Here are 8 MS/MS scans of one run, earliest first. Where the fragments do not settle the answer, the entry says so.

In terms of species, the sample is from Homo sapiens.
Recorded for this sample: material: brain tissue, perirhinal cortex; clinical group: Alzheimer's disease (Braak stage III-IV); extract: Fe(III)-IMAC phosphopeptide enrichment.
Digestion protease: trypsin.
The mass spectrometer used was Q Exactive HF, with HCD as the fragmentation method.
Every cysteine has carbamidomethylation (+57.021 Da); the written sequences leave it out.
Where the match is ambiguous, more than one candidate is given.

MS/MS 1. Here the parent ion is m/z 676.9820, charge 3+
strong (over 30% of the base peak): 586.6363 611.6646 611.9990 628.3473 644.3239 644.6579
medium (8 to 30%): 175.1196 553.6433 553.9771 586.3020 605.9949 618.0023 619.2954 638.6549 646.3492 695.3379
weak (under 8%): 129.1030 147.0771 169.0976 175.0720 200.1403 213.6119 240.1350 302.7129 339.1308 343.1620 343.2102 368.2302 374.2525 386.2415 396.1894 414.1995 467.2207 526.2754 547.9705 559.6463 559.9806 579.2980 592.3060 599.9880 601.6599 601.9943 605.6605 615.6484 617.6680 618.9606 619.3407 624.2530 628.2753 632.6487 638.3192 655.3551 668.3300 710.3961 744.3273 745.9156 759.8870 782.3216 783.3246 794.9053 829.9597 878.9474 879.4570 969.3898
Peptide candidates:
- SSPAAKPGST(ph)PSRPSS(ph)AKR, very low
- SSPAAKPGS(ph)TPSRPSS(ph)AKR, very low
- SSPAAKPGST(ph)PSRPS(ph)SAKR, very low
- SSPAAKPGSTPS(ph)RPSS(ph)AKR, very low
Localization is not certain.
Ions assigned (best match):
- 147.0771: a2
- 175.0720: b2
- 175.1196: y1
- 343.1620: b4
- 374.2525: y3
- 396.1894: b5-18
- 414.1995: b5
- 618.9606: y17(3+)
- 619.2954: y17(3+) M+1
- 644.3239: parent-98(3+)
- 644.6579: parent-98(3+) M+1
- 695.3379: y13-98(2+)
- 744.3273: y13(2+)
- 794.9053: y15-98(2+)
- 878.9474: y17-98(2+)
- 879.4570: y17-98(2+) M+1

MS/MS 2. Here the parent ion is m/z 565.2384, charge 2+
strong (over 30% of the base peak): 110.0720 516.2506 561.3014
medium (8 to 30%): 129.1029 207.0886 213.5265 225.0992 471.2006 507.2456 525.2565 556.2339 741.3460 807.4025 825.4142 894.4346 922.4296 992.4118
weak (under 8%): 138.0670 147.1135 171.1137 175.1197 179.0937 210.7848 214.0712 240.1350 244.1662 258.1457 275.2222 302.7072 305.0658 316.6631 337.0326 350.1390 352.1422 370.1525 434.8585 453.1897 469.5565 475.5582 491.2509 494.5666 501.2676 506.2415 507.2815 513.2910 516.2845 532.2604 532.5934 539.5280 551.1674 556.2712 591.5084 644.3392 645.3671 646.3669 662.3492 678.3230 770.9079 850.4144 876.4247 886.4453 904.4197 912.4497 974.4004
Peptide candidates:
- HS(ph)YTPTTSR, fairly high
Formula: C44H69N14O19P | Matched intensity: 60% | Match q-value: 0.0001
Ions assigned:
- 110.0720: imm(H)
- 175.1197: y1
- 207.0886: b2-98
- 305.0658: b2
- 370.1525: b3-98
- 471.2006: b4-98
- 516.2506: parent-98(2+)
- 551.1674: b4-18
- 556.2339: parent-18(2+)
- 561.3014: y5
- 644.3392: y6-18
- 662.3492: y6
- 807.4025: y7-18
- 825.4142: y7
- 894.4346: y8-98
- 974.4004: y8-18
- 992.4118: y8

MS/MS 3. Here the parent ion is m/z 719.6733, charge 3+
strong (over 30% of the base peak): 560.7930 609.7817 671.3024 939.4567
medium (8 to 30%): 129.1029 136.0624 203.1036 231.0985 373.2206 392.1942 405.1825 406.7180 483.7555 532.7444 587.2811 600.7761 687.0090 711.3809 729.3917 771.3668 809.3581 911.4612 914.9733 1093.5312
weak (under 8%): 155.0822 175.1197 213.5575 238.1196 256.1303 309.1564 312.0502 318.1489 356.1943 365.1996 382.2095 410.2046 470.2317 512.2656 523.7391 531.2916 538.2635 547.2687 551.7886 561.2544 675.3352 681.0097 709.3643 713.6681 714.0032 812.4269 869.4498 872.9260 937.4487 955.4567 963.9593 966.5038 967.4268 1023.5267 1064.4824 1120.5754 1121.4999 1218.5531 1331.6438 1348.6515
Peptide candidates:
- TEEARPSPAPGPGTPT(ph)GTPTR, low
- TEEARPSPAPGPGT(ph)PTGTPTR, very low
- TEEARPSPAPGPGTPTGT(ph)PTR, very low
Localization is not certain.
Ions assigned (best match):
- 155.0822: int. PG
- 175.1197: y1
- 203.1036: a2
- 231.0985: b2
- 238.1196: int. SPA-18
- 256.1303: int. SPA
- 309.1564: int. PGPG
- 356.1943: y3-17
- 373.2206: y3
- 405.1825: y7(2+)
- 406.7180: y8-98(2+)
- 410.2046: int. PGPGT
- 470.2317: b9(2+)
- 483.7555: y10-98(2+)
- 512.2656: y11-98(2+)
- 523.7391: y10-18(2+)
- 531.2916: y5
- 532.7444: y10(2+)
- 538.2635: b11-18(2+)
- 547.2687: b11(2+)
- 560.7930: y12-98(2+)
- 561.2544: y11(2+)
- 587.2811: b5
- 600.7761: y12-18(2+)
- 609.7817: y12(2+)
- 687.0090: parent-98(3+)
- 711.3809: y7-98
- 713.6681: parent-18(3+)
- 714.0032: parent-17(3+)
- 771.3668: b7
- 809.3581: y7
- 812.4269: y8-98
- 869.4498: y9-98
- 911.4612: a9
- 914.9733: y19-98(2+)
- 939.4567: b9
- 963.9593: y19(2+)
- 966.5038: y10-98
- 967.4268: y9
- 1023.5267: y11-98
- 1064.4824: y10
- 1093.5312: b11
- 1120.5754: y12-98
- 1121.4999: y11
- 1218.5531: y12
- 1348.6515: b14

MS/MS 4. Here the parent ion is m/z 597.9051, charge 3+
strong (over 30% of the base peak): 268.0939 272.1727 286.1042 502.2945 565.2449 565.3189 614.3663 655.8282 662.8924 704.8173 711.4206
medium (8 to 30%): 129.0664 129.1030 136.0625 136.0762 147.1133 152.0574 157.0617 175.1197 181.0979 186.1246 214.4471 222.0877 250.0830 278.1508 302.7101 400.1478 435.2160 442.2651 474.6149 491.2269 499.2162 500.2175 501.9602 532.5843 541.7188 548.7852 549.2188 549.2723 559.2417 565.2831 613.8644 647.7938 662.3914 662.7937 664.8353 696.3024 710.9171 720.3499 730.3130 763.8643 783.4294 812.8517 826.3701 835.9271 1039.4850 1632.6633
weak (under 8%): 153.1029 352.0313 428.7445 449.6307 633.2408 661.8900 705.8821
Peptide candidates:
- S(ph)SENVLDEEGGRS(ph)PR, fairly high
Formula: C64H108N22O34P2 | Matched intensity: 43% | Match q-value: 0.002
Ions assigned:
- 157.0617: b2-98
- 175.1197: y1
- 272.1727: y2
- 286.1042: b3-98
- 400.1478: b4-98
- 435.2160: y8-98(2+)
- 499.2162: b5-98
- 541.7188: y9(2+)
- 549.2723: y10-98(2+)
- 565.2449: parent-98(3+)
- 647.7938: y11(2+)
- 655.8282: y12-98(2+)
- 696.3024: y12-17(2+)
- 704.8173: y12(2+)
- 720.3499: y13-98(2+)
- 763.8643: y14-98(2+)
- 812.8517: y14(2+)

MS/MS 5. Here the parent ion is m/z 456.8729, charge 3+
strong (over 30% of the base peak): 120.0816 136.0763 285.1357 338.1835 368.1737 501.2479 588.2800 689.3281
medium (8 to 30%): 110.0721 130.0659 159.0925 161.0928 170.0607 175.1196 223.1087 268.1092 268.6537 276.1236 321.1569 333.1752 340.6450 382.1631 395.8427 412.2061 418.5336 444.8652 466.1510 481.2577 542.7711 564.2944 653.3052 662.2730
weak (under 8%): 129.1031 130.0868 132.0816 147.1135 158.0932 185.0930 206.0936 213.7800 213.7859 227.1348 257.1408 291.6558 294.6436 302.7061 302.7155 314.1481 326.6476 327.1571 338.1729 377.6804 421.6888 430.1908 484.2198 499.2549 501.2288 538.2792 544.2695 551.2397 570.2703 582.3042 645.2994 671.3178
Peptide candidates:
- FHT(ph)ITTSYYR, high
Formula: C60H86N15O20P | Matched intensity: 66% | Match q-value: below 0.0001
Ions assigned:
- 110.0721: imm(H)
- 120.0816: imm(F)
- 136.0763: imm(Y)
- 158.0932: y1-17
- 175.1196: y1
- 257.1408: a2
- 285.1357: b2
- 291.6558: b5-98(2+)
- 294.6436: y4(2+)
- 321.1569: y2-17
- 338.1835: y2
- 340.6450: b5(2+)
- 368.1737: b3-98
- 382.1631: b6-18(2+)
- 466.1510: b3
- 481.2577: b4-98
- 484.2198: y3-17
- 501.2479: y3
- 570.2703: y4-18
- 582.3042: b5-98
- 588.2800: y4
- 662.2730: b5-18
- 671.3178: y5-18
- 689.3281: y5

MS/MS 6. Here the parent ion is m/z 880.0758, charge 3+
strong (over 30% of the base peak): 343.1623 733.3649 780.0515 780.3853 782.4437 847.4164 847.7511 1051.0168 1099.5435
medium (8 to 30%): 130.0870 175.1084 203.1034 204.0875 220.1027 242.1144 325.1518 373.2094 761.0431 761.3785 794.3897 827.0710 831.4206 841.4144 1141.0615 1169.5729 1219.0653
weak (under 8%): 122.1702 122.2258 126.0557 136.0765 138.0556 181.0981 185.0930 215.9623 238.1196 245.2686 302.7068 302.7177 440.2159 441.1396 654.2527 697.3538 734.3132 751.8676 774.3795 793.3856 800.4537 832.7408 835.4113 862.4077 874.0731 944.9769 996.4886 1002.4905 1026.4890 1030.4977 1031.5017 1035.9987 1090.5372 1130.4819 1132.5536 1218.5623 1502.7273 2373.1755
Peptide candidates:
- TTGT(ph)PPDSSLVTYELHSRPEQDK, fairly high
Formula: C109H173N30O44P | Matched intensity: 52% | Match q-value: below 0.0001
Ions assigned:
- 130.0870: y1-17
- 136.0765: imm(Y)
- 175.1084: a2
- 185.0930: b2-18
- 203.1034: b2
- 242.1144: b3-18
- 343.1623: b4-98
- 440.2159: b5-98
- 441.1396: b4
- 751.8676: y12(2+)
- 841.4144: y7-18
- 847.4164: parent-98(3+)
- 847.7511: parent-98(3+) M+1
- 874.0731: parent-18(3+)
- 944.9769: y16(2+)
- 996.4886: y8
- 1002.4905: y17(2+)
- 1051.0168: y18(2+)
- 1090.5372: y19-18(2+)
- 1099.5435: y19(2+)
- 1141.0615: y20-98(2+)
- 1169.5729: y21-98(2+)
- 1218.5623: y21(2+)
- 1219.0653: y21(2+) M+1
- 1502.7273: y12

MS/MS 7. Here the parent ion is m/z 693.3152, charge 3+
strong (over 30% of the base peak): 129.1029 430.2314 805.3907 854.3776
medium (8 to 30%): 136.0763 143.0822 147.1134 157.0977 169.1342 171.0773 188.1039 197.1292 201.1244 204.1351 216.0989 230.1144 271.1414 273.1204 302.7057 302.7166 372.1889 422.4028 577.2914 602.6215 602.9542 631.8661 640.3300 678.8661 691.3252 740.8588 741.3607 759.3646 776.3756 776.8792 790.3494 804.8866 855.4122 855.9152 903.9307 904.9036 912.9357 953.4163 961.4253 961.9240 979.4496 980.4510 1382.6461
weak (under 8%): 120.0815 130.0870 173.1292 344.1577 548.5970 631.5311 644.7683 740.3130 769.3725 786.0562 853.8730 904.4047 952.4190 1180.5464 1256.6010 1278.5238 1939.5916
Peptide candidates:
- GVNTGAVGS(ph)YIYDRDPEGK, high
Formula: C86H133N24O34P | Matched intensity: 52%
Ions assigned:
- 129.1029: a2
- 130.0870: y1-17
- 136.0763: imm(Y)
- 147.1134: y1
- 157.0977: b2
- 188.1039: int. NT-28
- 204.1351: y2
- 216.0989: int. NT
- 230.1144: int. TGA
- 271.1414: b3
- 273.1204: int. NTG
- 344.1577: int. NTGA
- 372.1889: b4
- 430.2314: y4
- 691.3252: y12-98(2+)
- 740.3130: y12(2+)
- 740.8588: y13-98(2+)
- 741.3607: y13-98(2+) M+1
- 776.3756: y14-98(2+)
- 804.8866: y15-98(2+)
- 853.8730: y15(2+)
- 855.4122: y16-98(2+)
- 904.4047: y16(2+)
- 904.9036: y16(2+) M+1
- 952.4190: y17-18(2+)
- 961.4253: y17(2+)
- 979.4496: y8
- 980.4510: y8 M+1

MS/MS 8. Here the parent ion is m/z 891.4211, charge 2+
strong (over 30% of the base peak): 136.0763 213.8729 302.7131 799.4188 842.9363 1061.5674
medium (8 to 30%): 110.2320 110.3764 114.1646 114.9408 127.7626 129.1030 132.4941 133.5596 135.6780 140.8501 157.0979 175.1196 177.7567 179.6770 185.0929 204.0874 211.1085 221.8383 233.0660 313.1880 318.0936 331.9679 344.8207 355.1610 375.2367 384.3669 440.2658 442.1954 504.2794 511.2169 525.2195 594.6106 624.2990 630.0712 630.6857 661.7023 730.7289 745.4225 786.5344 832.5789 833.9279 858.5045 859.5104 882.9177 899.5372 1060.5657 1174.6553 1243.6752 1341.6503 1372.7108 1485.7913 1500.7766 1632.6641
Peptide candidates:
- SPQES(ph)LSDLGAIESLR, high
Formula: C71H121N20O31P | Matched intensity: 22% | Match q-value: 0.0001
Ions assigned:
- 157.0979: a2
- 175.1196: y1
- 185.0929: b2
- 355.1610: int. PQE
- 375.2367: y3
- 442.1954: b4
- 504.2794: y4
- 511.2169: b5-98
- 624.2990: b6-98
- 745.4225: y7
- 858.5045: y8
- 882.9177: parent-17(2+)
- 1060.5657: y10